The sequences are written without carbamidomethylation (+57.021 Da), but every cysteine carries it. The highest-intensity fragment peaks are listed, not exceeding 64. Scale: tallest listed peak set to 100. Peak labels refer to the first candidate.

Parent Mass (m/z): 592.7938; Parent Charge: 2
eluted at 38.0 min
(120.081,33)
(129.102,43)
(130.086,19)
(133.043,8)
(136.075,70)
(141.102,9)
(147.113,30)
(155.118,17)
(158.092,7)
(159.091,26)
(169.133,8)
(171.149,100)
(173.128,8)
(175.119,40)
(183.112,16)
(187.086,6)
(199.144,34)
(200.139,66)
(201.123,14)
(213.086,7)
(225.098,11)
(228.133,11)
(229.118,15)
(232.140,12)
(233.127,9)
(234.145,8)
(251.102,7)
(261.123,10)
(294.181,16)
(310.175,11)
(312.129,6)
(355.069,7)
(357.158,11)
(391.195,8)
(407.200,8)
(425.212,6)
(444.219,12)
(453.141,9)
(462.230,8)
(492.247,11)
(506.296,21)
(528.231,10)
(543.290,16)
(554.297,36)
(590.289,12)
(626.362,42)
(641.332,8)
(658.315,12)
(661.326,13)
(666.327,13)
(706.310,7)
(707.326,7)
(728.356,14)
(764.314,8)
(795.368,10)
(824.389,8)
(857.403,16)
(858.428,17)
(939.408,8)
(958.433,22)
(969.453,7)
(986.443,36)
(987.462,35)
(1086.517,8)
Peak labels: 147.113 -> y1 +K, 294.181 -> y2 +F, 554.297 -> y4 +PY, 641.332 -> y5 +S, 857.403 -> y7 +ES, 986.443 -> y8 +E, 199.144 -> b2 +VV, 129.102 -> y1-H2O, 130.086 -> y1-NH3, 310.175 -> b3-H2O, 171.149 -> a2, 120.081 -> immonium F, 136.075 -> immonium Y
Hits: {"VVEESSPYFK": 0.99}
Modifications: none | Calculated monoisotopic mass: 1183.5761 Da | Backbone bonds with an ion: 6 of 9 | Order not fixed by the main ion series: E4-S5, P7-Y8
Another precursor seems to contribute: NIYECPVYK, 2+, precursor 593.28. Ions: 228.133 -> b2, 391.195 -> b3, 506.296 -> y4, 666.327 -> y5, 795.368 -> y6, 958.433 -> y7

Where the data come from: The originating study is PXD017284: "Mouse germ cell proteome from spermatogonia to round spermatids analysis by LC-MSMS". Derived from Mus musculus. Experimental condition: material: male germ cells; time: round spermatids; fraction: fraction 1. The digesting enzyme was trypsin. Fragmentation was carried out by HCD, with Q Exactive HF as the instrument.